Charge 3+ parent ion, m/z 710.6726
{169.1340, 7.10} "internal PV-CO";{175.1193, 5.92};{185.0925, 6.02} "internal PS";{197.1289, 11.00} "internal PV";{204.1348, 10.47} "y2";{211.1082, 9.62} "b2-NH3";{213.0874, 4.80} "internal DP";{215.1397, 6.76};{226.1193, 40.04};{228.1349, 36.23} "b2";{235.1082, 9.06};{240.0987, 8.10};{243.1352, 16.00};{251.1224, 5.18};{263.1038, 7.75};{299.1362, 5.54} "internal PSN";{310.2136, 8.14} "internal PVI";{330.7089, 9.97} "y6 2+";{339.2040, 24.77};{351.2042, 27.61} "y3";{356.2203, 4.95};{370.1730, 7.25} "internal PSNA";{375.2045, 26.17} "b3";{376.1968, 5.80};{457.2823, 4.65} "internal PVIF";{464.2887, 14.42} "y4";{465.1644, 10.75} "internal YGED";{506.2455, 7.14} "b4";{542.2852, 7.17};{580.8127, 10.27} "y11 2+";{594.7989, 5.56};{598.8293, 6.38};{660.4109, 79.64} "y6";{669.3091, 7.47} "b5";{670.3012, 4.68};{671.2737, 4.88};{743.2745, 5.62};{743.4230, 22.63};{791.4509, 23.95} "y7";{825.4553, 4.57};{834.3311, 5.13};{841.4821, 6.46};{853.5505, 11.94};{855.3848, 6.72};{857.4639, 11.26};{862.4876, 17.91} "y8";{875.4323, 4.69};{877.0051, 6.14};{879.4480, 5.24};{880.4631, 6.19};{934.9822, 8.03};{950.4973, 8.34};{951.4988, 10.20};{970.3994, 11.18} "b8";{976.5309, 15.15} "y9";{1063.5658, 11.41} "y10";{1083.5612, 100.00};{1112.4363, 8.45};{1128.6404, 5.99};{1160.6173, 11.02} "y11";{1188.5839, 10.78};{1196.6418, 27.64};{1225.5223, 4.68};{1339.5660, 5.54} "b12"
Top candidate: VQFMYGEDPSNAMPVIFGK [secure, 99%]
PTMs: none; Intensity explained: 47%; Bond coverage: 13 of 18; Protein's organism: Homo sapiens; Precursor neutral mass: 2128.996 Da; Residues whose order the peaks leave open: V1-Q2, G6-D8, P14-V15, G18-K19

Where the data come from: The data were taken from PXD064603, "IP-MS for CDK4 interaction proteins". The sample material stems from Homo sapiens. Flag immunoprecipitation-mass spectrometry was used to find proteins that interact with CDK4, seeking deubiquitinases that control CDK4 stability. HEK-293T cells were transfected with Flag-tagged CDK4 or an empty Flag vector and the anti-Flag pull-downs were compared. Conditions of this sample: strain: HEK-293T; material: cells; genotype: Flag-CDK4 overexpression; treatment: anti-Flag immunoprecipitation; time: 48 h after transfection; extract: Flag M2-agarose pull-down, SDS-PAGE. The proteins were cleaved with trypsin. Instrument = Orbitrap Fusion Lumos; fragmentation = HCD.